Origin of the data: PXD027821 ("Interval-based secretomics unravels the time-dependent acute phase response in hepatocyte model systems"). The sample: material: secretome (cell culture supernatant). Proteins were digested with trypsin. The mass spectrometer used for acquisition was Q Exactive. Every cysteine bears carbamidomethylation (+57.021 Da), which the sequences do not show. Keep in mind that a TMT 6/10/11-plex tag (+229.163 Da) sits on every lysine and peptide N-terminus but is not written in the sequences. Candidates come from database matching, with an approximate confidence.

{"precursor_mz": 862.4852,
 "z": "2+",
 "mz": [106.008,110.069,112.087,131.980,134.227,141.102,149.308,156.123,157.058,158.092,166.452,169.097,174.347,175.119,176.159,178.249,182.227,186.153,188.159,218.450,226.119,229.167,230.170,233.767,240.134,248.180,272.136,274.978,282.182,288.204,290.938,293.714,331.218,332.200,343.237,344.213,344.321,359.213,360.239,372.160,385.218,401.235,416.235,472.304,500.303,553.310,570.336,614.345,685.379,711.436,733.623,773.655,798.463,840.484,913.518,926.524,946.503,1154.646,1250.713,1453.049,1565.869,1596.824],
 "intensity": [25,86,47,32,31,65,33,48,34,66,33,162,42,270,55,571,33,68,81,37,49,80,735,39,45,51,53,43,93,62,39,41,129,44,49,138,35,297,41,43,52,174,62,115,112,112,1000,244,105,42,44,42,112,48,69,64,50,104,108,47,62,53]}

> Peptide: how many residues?
It has 14 residues.

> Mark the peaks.
112.087: R-NH3 immonium
141.102: internal-PA-CO
158.092: y1-NH3
169.097: internal-PA
175.119: y1
230.170: tag ion
272.136: y2-NH3
282.182: internal-PAL
344.213: b1
385.218: y3-NH3
401.235: b2
472.304: a3
500.303: b3
553.310: y5-NH3
570.336: y5
614.345: b4
685.379: b5
798.463: b6
926.524: b7
1154.646: b9

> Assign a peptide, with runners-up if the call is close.
1) NGVNALQLDPALNR, probability 99%

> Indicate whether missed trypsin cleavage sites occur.
No missed sites.